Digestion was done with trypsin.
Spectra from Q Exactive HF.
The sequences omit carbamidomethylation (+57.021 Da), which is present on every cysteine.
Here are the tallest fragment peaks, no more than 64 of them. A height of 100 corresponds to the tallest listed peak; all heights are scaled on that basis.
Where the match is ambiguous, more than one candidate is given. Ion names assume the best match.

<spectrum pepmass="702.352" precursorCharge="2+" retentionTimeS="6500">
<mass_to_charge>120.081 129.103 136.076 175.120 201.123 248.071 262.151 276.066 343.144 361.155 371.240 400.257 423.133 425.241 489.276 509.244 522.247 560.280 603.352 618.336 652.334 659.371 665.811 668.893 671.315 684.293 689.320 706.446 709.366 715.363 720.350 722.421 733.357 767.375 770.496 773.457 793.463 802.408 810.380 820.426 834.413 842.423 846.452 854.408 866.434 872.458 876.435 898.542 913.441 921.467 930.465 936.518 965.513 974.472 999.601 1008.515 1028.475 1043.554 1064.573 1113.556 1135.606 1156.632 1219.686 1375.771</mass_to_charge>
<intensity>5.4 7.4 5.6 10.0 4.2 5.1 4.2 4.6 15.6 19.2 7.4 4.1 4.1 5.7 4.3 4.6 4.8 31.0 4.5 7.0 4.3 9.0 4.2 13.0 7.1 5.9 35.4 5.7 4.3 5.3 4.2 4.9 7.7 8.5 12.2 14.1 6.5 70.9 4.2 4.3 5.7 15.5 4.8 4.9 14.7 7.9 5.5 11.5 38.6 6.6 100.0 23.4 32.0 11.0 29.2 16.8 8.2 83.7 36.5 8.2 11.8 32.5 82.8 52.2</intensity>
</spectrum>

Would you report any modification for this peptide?
Nope.

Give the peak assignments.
[(175.120, "y1"), (201.123, "internal SL"), (248.071, "b2"), (343.144, "b3-H2O"), (361.155, "b3"), (560.280, "y5"), (671.315, "y6-H2O"), (689.320, "y6"), (802.408, "y7"), (913.441, "y8-NH3"), (930.465, "y8"), (1043.554, "y9"), (1156.632, "y10")]

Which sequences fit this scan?
CSLLQLEGVNDR
Estimated probability: 99%